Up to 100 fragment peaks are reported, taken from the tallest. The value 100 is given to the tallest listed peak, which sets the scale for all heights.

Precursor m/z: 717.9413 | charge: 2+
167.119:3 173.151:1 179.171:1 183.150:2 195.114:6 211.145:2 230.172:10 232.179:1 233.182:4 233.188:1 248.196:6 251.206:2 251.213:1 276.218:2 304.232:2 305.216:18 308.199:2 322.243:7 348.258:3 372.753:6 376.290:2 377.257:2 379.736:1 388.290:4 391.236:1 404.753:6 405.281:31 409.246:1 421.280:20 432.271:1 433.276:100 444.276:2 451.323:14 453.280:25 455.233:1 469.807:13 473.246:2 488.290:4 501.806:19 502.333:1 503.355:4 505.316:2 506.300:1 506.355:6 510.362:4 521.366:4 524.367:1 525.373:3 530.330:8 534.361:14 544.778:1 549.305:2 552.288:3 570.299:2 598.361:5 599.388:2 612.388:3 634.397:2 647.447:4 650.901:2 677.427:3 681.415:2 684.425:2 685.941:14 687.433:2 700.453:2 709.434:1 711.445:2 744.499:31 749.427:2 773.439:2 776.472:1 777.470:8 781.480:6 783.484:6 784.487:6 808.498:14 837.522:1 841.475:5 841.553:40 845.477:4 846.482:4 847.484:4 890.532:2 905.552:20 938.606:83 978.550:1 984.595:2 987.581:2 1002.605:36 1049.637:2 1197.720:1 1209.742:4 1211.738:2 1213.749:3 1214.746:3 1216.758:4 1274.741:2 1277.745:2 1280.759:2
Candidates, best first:
1. [TMTpro]-QPPPLM[Oxidation]K[TMTpro]	99%
Elemental formula: C53[13C]14H113N11[15N]4O16S | Monoisotopic mass: 1433.8562 Da | Intensity explained: 72% | Bond coverage: 6 of 6 | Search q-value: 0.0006 | Protein: Tumor protein p53-inducible protein 11 (Trp53i11, Q4QQM4) | Protein positions: 5-11 | Species: Mus musculus | Measured neutral mass: 1433.868 Da
Fragment annotation: 305.216 -> tag ion, 308.199 -> int(PPL), 372.753 -> y4-CH4SO++, 404.753 -> y4++, 405.281 -> a1, 421.280 -> y5-CH4SO++, 433.276 -> b1, 451.323 -> y1, 453.280 -> y5++, 455.233 -> int(PPLM[Oxidation]), 469.807 -> y6-CH4SO++, 501.806 -> y6++, 502.333 -> a2, 530.330 -> b2, 534.361 -> y2-CH4SO, 552.288 -> int(PPPLM[Oxidation]), 598.361 -> y2, 599.388 -> a3, 647.447 -> y3-CH4SO, 685.941 -> precursor-CH4SO++, 709.434 -> precursor-NH3++, 711.445 -> y3, 744.499 -> y4-CH4SO, 808.498 -> y4, 837.522 -> b5, 841.553 -> y5-CH4SO, 905.552 -> y5, 938.606 -> y6-CH4SO, 1002.605 -> y6

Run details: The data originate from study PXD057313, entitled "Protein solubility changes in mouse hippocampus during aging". Sample source (organism): Mus musculus. Experimental condition: run type: fraction series; material: hippocampus; fraction: 1. The protein sample was treated with trypsin for digestion. Which instrument and fragmentation? Orbitrap Exploris 480 and HCD.